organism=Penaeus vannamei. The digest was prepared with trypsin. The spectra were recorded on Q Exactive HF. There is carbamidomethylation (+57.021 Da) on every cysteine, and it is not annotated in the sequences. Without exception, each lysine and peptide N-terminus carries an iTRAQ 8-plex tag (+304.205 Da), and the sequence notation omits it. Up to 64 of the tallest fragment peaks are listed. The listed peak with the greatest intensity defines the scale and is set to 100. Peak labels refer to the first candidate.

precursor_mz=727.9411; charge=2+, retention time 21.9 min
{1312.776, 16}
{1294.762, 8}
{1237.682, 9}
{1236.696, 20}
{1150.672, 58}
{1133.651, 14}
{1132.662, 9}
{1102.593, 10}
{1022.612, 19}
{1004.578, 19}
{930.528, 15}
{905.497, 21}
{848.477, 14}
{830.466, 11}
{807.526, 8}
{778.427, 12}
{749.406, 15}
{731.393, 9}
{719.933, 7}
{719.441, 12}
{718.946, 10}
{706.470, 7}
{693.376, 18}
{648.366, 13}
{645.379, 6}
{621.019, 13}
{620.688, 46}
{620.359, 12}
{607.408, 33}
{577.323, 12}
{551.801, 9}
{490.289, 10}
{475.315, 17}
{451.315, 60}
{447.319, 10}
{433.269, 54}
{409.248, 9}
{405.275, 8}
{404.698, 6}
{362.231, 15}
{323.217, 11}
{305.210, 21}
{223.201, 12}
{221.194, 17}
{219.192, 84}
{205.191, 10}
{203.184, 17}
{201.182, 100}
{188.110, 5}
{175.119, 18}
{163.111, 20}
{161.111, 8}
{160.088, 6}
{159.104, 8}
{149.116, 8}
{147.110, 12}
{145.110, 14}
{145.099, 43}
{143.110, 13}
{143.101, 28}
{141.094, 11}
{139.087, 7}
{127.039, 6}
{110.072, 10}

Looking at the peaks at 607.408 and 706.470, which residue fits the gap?
Observed difference: 99.062. Matching residue: valine (V). Residue mass: 99.068.

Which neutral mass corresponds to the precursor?
The expression (m/z − 1.00728) × 2 evaluates to 1453.868 Da.

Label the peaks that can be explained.
451.315 -> y(1) +K; 607.408 -> y(3) +GV; 706.470 -> y(4) +V; 807.526 -> y(5) +T; 1022.612 -> y(8) +GSA; 433.269 -> b(1) +Q; 490.289 -> b(2) +G; 577.323 -> b(3) +S; 648.366 -> b(4) +A; 749.406 -> b(5) +T; 848.477 -> b(6) +V; 905.497 -> b(7) +G; 1004.578 -> b(8) +V; 731.393 -> b(5)-18; 830.466 -> b(6)-18; 405.275 -> a(1); 718.946 -> precursor-18(2+); 719.441 -> precursor-17(2+); 305.210 -> cleaved tag

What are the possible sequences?
QGSATVGVK
Confidence: very high

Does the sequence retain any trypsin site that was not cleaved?
No site was missed.

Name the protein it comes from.
Proteasome subunit alpha type (C7M84_005463, A0A3R7MGN6), residues 31 to 39.

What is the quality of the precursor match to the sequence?
Calculated m/z 727.9430 implies an error of -2.6 ppm.

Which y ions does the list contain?
y1, y3, y4, y5 and y8.